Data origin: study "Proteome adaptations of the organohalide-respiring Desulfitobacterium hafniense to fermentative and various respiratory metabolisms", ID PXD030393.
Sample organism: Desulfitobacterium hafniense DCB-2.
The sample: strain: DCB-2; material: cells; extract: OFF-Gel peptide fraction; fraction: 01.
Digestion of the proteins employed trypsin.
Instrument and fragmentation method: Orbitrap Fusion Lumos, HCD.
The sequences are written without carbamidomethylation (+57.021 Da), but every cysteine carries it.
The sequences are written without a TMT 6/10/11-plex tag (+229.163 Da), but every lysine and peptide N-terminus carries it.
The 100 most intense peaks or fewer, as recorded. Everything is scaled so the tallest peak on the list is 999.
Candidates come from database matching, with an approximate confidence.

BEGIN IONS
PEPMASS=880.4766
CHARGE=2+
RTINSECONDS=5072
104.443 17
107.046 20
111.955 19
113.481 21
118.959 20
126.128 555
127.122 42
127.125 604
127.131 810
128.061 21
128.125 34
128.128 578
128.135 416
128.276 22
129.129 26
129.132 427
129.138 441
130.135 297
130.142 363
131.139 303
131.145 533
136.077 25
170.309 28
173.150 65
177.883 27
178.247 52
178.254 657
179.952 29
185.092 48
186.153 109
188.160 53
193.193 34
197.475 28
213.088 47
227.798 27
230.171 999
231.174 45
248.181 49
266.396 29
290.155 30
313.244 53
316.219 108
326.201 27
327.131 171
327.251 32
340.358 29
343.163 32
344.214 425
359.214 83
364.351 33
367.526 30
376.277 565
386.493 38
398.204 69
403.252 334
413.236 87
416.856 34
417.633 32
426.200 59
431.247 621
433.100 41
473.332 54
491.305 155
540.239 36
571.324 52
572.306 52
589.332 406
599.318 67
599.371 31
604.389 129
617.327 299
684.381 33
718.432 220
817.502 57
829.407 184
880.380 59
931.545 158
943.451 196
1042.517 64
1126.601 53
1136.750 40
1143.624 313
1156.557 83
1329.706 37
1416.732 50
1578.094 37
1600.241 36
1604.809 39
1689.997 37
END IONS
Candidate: NSWPDNVNLDK
Probability correct: 99%
Chemical formula: C72[13C]8H124N18[15N]2O24
Monoisotopic mass: 1758.9306 Da
Backbone bonds with an ion: 9 of 10
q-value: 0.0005
Species: Desulfitobacterium hafniense
Observed mass: 1758.939 Da
Residues the ladder does not order: P4-D5
Annotated peaks: cleaved tag (230.17); reporter ion (127.13); b2 (431.25); reporter ion (127.13); reporter ion (128.13); y1 (376.28); reporter ion (126.13); reporter ion (131.15); reporter ion (129.14); reporter ion (129.13); b1 (344.21); reporter ion (128.14); a3 (589.33); reporter ion (130.14); a2 (403.25); y8 (1143.62); reporter ion (131.14); b3 (617.33); reporter ion (130.14); y4 (718.43); b6 (943.45); b5 (829.41); PDN internal (327.13); y6 (931.55); y2 (491.31); y3 (604.39); a1 (316.22); b2-H2O (413.24); b8 (1156.56); b3-H2O (599.32); b7 (1042.52); PDNV internal (426.20); y5 (817.50); y8-NH3 (1126.60); y10 (1416.73); PD-CO internal (185.09); PD internal (213.09); cleaved tag isotope (231.17); reporter ion (127.12); y9 (1329.71); reporter ion (128.13); NLD internal (343.16); reporter ion (129.13)